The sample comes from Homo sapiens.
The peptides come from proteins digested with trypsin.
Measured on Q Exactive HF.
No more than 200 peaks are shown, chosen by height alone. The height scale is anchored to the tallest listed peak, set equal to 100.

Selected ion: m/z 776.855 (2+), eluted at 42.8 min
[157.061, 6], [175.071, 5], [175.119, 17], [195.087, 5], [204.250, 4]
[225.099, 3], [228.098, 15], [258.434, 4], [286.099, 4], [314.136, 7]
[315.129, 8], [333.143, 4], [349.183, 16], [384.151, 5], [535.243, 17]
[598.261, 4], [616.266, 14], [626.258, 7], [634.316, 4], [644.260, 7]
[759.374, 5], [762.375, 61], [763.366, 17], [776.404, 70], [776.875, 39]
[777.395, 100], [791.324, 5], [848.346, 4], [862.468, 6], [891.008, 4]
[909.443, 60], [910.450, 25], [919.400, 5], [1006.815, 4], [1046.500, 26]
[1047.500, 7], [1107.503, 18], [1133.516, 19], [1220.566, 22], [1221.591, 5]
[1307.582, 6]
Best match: SSASSSHFGAVGESSR
ID confidence: almost certain
Modifications: none | Elemental formula: C62H97N21O26 | Explained intensity: 55% | Order not shown by the fragments: G12-E13
Fragment ions:
y8: 762.375
y9: 909.443
y10: 1046.500
y9 M+1: 910.450
y12: 1220.566
y11: 1133.516
y5: 535.243
y1: 175.119
y3: 349.183
b3-H2O: 228.098
a7: 616.266
b4-H2O: 315.129
b7: 644.260
b7-H2O: 626.258
y10 M+1: 1047.500
y13: 1307.582
b2-H2O: 157.061
b8: 791.324
b10: 919.400
b2: 175.071
y6: 634.316
b9: 848.346
b4: 333.143
internal SH: 225.099